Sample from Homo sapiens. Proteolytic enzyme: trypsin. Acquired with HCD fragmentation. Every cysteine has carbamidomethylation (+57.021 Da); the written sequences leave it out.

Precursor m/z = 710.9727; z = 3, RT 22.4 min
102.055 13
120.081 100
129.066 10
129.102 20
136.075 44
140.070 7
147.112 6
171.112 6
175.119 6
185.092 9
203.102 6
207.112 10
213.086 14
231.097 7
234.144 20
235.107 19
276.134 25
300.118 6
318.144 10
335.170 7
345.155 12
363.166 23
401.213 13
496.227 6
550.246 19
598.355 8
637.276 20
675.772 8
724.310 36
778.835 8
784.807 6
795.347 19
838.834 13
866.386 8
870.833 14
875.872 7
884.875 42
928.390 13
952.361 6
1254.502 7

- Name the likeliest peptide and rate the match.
  AGFSPDSSKADSDAASSGGSDSK, probability 0.99

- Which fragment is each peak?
  immonium F (120.08) | b2+ (129.07) | y1-H2O+ (129.10) | y1+ (147.11) | internal-SP (185.09) | internal-FS-CO (207.11) | internal-PD (213.09) | y2+ (234.14) | internal-FS (235.11) | b3+ (276.13) | internal-SPD (300.12) | a4+ (335.17) | b4-H2O+ (345.16) | b4+ (363.17) | y6+ (550.25) | y7+ (637.28) | y8+ (724.31) | y17++ (778.84) | y9+ (795.35) | y10+ (866.39) | y19-H2O++ (875.87) | y19++ (884.88) | y20++ (928.39) | y14+ (1254.50)

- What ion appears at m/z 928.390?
  At m/z 928.390 the ion is y20++, which denotes the last 20 residues (SPDSSKADSDAASSGGSDSK), charge 2+.

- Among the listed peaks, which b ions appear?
  b2, b3 and b4.

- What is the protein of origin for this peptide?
  Mediator of RNA polymerase II transcription subunit 26 (MED26, O95402), residues 370 to 392.